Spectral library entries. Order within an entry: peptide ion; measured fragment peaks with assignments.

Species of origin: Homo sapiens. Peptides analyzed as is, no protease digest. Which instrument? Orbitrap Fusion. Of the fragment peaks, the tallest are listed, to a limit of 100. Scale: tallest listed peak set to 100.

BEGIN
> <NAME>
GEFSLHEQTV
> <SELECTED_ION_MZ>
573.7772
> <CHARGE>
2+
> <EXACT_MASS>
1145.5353
        M/Z  norm. int.  annotation
===================================
    102.055          13  immonium E
    110.071          30  immonium H
    118.086          20          y1
    120.081         100  immonium F
    124.040           8
    129.103           6
    136.076           4
    141.066          44
    155.118           2
    159.077          70          a2
    173.129           9
    173.441           8
    185.165           6
    187.072          43          b2
    201.124           8       y2-18
    207.113           6 internal FS-28
    215.103           5
    219.134          32          y2
    235.108           6 internal FS
    239.114           5 internal HE-28
    240.099           3 internal EQ-18
    249.099           7 internal HE-18
    249.124           3
    251.151          14 internal LH
    258.109           4 internal EQ
    267.109          31 internal HE
    284.136           5
    317.727           2
    320.172           9 internal SLH-18
    334.139           3          b3
    338.182          27 internal SLH
    377.158          11 internal HEQ-18
    377.183           2
    380.193          13 internal LHE
    395.168          18 internal HEQ
    397.221           2
    399.694           5
    403.162           4       b4-18
    422.206           2
    423.014           4
    439.235           2
    440.217           4
    457.257          17
    467.225          23 internal SLHE
    478.204           9
    484.253           7
    485.251          26 internal FSLH
    496.216           4 internal HEQT
    508.252           8 internal LHEQ
    568.291           2
    577.276           5
    578.260           2
    586.301           9
    589.359           2
    591.289           3
    595.284          31       y5-18
    596.277          12
    609.300           3
    613.291          36          y5
    626.288           2
    631.321          16
    635.312           2
    643.322          13          a6
    653.302           6       b6-18
    671.316          14          b6
    678.321          12
    696.330           9
    708.367           6       y6-18
    714.359           7
    724.340           7
    725.331           5
    726.379           7          y6
    742.354          30
    754.352           3
    772.365           8          a7
    778.375           3
    781.357           3
    782.347           7       b7-18
    795.401          12       y7-18
    796.380           9       y7-17
    799.377           3
    800.360          22          b7
    813.410          16          y7
    817.383          12
    825.390          16
    826.375           3
    843.399          15
    882.399           3
    882.587           3
    900.422           6          a8
    910.403           3       b8-18
    928.417          24          b8
    933.493           2
    936.424           2
    942.465           9       y8-18
    960.481          24          y8
   1001.468           2          a9
   1011.453          10       b9-18
   1029.464           4          b9
   1135.751           2
END
Confidence in the match: high